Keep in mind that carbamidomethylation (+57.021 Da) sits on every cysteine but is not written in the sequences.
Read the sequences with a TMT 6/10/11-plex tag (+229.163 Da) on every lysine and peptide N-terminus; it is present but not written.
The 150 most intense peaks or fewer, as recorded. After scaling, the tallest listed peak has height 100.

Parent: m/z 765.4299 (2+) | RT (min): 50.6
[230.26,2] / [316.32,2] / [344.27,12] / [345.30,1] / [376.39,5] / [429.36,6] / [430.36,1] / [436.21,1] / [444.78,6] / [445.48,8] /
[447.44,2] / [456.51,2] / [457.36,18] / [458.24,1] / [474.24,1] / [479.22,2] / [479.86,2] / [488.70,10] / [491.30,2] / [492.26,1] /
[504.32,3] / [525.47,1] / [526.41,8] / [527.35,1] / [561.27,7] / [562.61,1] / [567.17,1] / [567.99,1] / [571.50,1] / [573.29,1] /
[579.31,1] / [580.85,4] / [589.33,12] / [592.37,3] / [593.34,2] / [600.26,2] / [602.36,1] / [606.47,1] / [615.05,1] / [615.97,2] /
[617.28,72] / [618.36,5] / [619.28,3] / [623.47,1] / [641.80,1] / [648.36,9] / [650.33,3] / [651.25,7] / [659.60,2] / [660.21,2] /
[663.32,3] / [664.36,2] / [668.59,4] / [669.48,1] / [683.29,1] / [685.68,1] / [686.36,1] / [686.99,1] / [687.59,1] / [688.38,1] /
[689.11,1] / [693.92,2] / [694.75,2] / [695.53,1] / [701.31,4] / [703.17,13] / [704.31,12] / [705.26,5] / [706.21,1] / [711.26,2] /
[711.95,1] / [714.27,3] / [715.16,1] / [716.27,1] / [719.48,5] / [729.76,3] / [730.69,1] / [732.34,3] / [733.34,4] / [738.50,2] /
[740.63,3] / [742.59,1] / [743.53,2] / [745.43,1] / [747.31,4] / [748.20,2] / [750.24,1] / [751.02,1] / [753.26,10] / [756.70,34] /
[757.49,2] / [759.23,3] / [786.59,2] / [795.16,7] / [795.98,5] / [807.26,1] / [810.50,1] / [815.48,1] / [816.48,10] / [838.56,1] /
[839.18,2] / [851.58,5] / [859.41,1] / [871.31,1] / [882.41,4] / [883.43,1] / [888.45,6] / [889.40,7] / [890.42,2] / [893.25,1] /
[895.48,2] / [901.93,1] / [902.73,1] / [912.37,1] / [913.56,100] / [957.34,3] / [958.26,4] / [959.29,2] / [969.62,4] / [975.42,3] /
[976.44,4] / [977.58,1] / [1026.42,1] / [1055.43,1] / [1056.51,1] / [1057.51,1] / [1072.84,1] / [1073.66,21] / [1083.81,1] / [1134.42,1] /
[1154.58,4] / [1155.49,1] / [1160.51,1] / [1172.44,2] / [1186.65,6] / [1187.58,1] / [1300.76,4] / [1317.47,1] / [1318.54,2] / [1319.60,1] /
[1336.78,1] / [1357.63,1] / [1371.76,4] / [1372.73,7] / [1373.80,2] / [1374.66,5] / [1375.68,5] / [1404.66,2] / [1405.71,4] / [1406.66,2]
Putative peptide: NLCPPASGGAK
Confidence in the match: almost certain, 99%
Monoisotopic mass: 1528.8437 Da
Mass error: +1.0 ppm
Share of listed intensity explained: 53%
Bonds covered: 10 of 10
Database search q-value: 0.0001
Taxon: Mus musculus
Order taken from the database: none
Identified fragments: 913.56: y_8, 617.28: b_3, 756.70: prec-H2O++, 1073.66: y_9, 457.36: b_2, 589.33: a_3, 344.27: b_1, 816.48: y_7, 648.36: y_5, 561.27: y_4, 1186.65: y_10, 376.39: y_1, 618.36: b_3 iso1, 719.48: y_6, 1154.58: b_10, 969.62: b_7, 882.41: b_6, 714.27: b_4, 504.32: y_3, 895.48: y_8-H2O, 316.32: a_1, 447.44: y_2, 883.43: b_6 iso1, 458.24: b_2 iso1, 1155.49: b_10 iso1, 1187.58: y_10 iso1, 715.16: b_4 iso1

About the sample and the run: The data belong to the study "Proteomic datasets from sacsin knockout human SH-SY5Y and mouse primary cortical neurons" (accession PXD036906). The biological material was derived from Mus musculus. The protease here was trypsin. Method used for fragmentation: CID. The fragment scans are low resolution (about ±0.5 m/z).